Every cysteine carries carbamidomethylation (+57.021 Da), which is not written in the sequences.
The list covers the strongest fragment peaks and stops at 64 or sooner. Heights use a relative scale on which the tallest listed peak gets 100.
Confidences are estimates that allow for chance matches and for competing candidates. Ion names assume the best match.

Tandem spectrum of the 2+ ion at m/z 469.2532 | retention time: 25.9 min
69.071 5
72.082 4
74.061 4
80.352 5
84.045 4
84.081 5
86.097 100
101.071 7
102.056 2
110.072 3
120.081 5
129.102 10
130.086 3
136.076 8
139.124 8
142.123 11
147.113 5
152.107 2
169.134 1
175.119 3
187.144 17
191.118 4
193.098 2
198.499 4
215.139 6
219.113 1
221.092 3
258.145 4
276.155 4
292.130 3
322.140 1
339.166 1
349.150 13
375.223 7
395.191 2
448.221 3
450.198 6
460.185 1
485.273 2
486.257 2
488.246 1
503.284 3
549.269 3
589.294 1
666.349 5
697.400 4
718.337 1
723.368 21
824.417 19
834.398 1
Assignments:
ion	m/z
y1	147.11
y2	276.16
y3	375.22
y4	503.28
y5	666.35
y6	723.37
y7	824.42
b2	215.14
y1-H2O	129.10
y1-NH3	130.09
y2-H2O	258.15
y4-H2O	485.27
y4-NH3	486.26
a2	187.14
internal GY-CO	193.10
internal GY	221.09
internal YQ	292.13
internal TGY	322.14
internal GYQ	349.15
internal GYQV	448.22
internal TGYQ	450.20
imm. V	72.08
imm. T	74.06
imm. E-H2O	84.05
imm. K-NH3	84.08
imm. L/I	86.10
imm. Q	101.07
imm. E	102.06
imm. Y	136.08
Candidate peptides: {"ITGYQVEK": 0.99}
Formula: C42H68N10O14 | Calculated mass: 936.4916 Da | Intensity explained: 80% | Bonds covered: 7 of 7 | Precursor neutral mass: 936.492 Da

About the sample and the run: Species of origin: Schistosoma mansoni. Protease used: trypsin.